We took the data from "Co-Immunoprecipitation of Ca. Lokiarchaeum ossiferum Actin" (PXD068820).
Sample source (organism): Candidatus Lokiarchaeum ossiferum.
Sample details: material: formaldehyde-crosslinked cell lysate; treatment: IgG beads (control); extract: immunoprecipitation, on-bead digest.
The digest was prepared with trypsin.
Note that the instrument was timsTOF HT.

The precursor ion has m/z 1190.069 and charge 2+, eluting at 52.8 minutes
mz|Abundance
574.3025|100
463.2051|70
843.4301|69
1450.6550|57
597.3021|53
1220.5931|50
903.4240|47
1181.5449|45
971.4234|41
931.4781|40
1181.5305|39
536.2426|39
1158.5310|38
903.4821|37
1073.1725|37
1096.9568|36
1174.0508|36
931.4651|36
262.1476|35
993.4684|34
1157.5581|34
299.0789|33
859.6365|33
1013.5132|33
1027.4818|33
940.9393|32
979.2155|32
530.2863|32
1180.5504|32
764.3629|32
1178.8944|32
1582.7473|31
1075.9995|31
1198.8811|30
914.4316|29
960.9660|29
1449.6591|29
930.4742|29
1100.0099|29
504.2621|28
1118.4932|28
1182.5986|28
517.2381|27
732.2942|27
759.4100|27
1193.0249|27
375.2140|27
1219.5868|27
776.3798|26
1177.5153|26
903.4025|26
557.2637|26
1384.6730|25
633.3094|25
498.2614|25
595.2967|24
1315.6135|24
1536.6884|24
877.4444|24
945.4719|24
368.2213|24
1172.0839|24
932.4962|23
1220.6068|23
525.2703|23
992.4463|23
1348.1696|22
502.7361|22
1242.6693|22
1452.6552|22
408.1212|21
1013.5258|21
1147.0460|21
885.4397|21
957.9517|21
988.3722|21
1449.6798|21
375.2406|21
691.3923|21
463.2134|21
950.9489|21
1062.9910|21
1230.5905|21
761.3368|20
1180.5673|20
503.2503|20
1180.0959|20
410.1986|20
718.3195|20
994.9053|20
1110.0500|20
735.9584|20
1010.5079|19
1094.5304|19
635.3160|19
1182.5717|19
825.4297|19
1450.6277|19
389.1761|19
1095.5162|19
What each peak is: 463.2051 is y3 +C(cam)QR | 633.3094 is y5 +AV | 764.3629 is y6 +M | 877.4444 is y7 +I | 992.4463 is y8 +D | 1449.6591 is y12 | 1536.6884 is y13 +S | 903.4240 is y16++ +PTA | 574.3025 is b6 | 843.4301 is b9 +PTA | 930.4742 is b10 +S | 557.2637 is b6-NH3 | 825.4297 is b9-H2O | 1010.5079 is b11-NH3 | 1181.5449 is p-NH3++
Plausible peptides:
1) AIAFGNPTASPVC(cam)TDIMAVC(cam)QR (highly likely, 90%)
Formula: C100H163N29O32S3
Intensity explained: 20%
Protein's organism: Candidatus Lokiarchaeum
Precursor neutral mass: 2378.123 Da